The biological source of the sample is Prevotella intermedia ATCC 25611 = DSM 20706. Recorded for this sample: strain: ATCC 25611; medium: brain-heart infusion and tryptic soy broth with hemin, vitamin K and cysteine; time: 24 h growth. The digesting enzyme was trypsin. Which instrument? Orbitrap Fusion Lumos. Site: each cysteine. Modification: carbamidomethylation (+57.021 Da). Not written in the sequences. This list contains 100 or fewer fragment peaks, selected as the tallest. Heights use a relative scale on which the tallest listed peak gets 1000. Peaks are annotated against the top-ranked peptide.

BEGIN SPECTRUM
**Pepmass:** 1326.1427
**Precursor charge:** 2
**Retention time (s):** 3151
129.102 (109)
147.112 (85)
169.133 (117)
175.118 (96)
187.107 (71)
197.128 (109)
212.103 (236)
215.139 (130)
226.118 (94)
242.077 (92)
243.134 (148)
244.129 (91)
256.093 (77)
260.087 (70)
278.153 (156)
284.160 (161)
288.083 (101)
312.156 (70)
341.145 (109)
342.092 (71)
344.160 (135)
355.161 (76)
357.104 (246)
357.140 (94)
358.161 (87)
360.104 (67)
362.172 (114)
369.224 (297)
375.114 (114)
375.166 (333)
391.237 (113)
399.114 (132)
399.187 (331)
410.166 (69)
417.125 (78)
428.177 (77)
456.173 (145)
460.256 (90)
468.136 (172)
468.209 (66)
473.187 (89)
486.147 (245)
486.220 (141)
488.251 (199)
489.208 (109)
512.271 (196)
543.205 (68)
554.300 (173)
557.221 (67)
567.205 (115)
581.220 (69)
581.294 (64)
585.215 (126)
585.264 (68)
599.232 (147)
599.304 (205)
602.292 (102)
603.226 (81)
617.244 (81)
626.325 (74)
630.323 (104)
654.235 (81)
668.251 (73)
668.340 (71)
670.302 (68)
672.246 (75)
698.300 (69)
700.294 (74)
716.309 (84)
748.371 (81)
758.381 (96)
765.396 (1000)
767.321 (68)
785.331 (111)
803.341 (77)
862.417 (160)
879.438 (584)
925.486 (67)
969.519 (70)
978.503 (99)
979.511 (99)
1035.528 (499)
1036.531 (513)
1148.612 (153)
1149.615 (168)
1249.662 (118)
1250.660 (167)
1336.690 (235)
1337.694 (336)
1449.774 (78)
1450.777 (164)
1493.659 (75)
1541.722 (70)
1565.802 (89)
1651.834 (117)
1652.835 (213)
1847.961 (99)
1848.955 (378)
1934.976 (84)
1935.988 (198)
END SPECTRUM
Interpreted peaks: none made
Interpretation: not identified